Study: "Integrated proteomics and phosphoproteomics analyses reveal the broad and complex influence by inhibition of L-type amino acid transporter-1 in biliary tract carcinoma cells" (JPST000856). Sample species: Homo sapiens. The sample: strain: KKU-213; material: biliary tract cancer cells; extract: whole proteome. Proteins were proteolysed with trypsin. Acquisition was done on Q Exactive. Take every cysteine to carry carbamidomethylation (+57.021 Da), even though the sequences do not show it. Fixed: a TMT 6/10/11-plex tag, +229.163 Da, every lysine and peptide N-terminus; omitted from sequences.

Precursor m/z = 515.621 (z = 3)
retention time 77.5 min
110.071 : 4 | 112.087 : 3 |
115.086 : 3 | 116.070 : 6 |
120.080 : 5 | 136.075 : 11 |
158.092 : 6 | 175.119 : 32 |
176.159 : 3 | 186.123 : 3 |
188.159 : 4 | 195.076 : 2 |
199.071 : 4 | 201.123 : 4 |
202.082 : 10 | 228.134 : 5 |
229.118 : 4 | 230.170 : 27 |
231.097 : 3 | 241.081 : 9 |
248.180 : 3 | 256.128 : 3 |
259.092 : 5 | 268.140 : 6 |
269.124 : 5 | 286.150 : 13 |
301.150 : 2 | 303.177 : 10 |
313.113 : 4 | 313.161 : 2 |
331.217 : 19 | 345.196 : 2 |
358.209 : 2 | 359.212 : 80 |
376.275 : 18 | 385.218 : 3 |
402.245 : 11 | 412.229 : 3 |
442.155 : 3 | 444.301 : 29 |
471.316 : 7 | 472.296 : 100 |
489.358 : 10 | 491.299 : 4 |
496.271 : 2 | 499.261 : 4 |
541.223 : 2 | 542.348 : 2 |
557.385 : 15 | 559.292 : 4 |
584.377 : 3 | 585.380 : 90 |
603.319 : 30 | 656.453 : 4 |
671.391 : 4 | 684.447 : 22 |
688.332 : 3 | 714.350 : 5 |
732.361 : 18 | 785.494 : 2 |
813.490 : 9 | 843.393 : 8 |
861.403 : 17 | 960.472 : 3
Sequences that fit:
1. EILVEESNVQR | 99%
Calculated mass: 1543.8409 Da
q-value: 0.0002
Protein match: Serine/threonine-protein phosphatase 4 catalytic subunit (PPP4C, P60510)
Residues: 34-44
Taxon: Homo sapiens
Measured neutral mass: 1543.841 Da
Order taken from the database: S7-N8
Fragment matches: 112.087 (R-17 immonium), 158.092 (y1-17), 175.119 (y1), 201.123 (internal VE-28), 202.082 (internal SN), 228.134 (internal VQ), 229.118 (internal VE), 230.170 (cleaved tag), 231.097 (internal EE-28), 241.081 (internal EE-18), 259.092 (internal EE), 286.150 (y2-17), 301.150 (internal SNV), 303.177 (y2), 331.217 (a1), 359.212 (b1), 385.218 (y3-17), 402.245 (y3), 444.301 (a2), 472.296 (b2), 499.261 (y4-17), 557.385 (a3), 585.380 (b3), 603.319 (y5), 656.453 (a4), 684.447 (b4), 714.350 (y6-18), 732.361 (y6), 785.494 (a5), 813.490 (b5), 843.393 (y7-18), 861.403 (y7), 960.472 (y8)